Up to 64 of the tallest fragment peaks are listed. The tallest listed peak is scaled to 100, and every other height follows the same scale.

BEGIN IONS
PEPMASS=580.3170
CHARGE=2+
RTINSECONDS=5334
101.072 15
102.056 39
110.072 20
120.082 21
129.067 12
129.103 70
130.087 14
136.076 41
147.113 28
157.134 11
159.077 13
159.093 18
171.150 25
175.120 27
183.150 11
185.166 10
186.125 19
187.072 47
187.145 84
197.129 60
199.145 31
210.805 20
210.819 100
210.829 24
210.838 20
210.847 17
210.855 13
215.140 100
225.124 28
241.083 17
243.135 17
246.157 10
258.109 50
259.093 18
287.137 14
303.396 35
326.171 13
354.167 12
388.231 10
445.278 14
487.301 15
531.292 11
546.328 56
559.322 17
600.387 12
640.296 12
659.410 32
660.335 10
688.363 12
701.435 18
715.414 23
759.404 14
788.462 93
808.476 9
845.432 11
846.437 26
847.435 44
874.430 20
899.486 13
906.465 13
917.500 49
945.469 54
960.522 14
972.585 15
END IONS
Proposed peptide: EIEEITNAIK, confident
Formula: C50H86N12O19
Theoretical neutral mass: 1158.6132 Da
Intensity explained: 33%
Protein match: Enoyl-CoA hydratase domain-containing protein 3, mitochondrial (Dmel\CG6984, Q7K1C3)
Protein positions: 216-225
Organism: Drosophila melanogaster
Observed mass: 1158.619 Da
Order taken from the database: E1-I2, N7-I9
Ion assignments: 147.113 is y1, 445.278 is y4, 546.328 is y5, 659.410 is y6, 788.462 is y7, 917.500 is y8, 243.135 is b2, 129.103 is y1-18, 130.087 is y1-17, 899.486 is y8-18, 225.124 is b2-18, 354.167 is b3-18, 102.056 is a1, 215.140 is a2, 287.137 is internal TNA

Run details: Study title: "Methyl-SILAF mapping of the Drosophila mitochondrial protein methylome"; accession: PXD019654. Biological source: Drosophila melanogaster. Peptides were produced with trypsin as the protease. Peptides were fragmented with HCD.